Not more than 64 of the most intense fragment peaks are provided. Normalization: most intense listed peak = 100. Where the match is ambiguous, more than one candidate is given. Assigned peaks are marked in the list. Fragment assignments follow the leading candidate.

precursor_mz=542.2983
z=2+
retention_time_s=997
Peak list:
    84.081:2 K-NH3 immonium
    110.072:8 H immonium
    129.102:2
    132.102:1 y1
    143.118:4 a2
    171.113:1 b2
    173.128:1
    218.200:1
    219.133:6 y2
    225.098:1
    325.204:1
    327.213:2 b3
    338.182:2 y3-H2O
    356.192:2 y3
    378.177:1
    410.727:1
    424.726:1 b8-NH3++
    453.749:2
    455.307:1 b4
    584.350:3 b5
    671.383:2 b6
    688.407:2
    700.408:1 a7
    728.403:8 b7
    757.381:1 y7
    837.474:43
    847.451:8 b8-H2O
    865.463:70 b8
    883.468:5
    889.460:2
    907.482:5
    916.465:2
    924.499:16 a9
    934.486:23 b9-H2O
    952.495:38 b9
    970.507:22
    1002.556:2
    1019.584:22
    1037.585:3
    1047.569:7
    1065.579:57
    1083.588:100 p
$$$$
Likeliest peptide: AVRKESGHSL
Probability correct: 0.99
PTMs: none
Calculated mass: 1082.5833 Da
Precursor error: -1.1 ppm
Explained intensity: 62%
Backbone bonds with an ion: 8 of 9
Organism: Homo sapiens
Measured neutral mass: 1082.582 Da
Order taken from the database: A1-V2

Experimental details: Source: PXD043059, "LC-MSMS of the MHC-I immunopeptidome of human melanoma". Biological source: Homo sapiens. Recorded for this sample: extract: MHC class I immunoprecipitated peptides. Proteolytic digestion was not part of the sample preparation. Recorded on orbitrap.